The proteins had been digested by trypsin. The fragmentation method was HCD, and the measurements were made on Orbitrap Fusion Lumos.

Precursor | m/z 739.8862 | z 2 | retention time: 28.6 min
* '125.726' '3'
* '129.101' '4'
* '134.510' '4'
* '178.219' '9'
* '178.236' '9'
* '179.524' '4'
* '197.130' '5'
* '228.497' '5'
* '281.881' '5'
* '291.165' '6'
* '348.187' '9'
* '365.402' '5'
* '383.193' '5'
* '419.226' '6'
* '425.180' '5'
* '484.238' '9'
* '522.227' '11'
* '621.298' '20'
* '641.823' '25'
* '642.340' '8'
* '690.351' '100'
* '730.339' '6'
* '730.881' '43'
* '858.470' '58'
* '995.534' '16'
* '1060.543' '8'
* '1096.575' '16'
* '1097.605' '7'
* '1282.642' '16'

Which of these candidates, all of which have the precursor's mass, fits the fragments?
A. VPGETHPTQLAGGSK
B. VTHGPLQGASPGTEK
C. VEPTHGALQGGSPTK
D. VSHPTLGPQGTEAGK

Final answer: A, VPGETHPTQLAGGSK. Match counts for b and y ions: 14 for A, 1 for B, 3 for C and 1 for D.

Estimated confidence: 0.99
Peak labels: {"129.101": "y1-H2O", "197.130": "b2", "291.165": "y3", "348.187": "y4", "383.193": "b4", "419.226": "y5", "425.180": "internal GETH", "484.238": "b5", "621.298": "b6", "641.823": "y13(2+)", "690.351": "y14(2+)", "730.881": "prec-H2O(2+)", "858.470": "y9", "995.534": "y10", "1060.543": "b10", "1096.575": "y11", "1282.642": "y13"}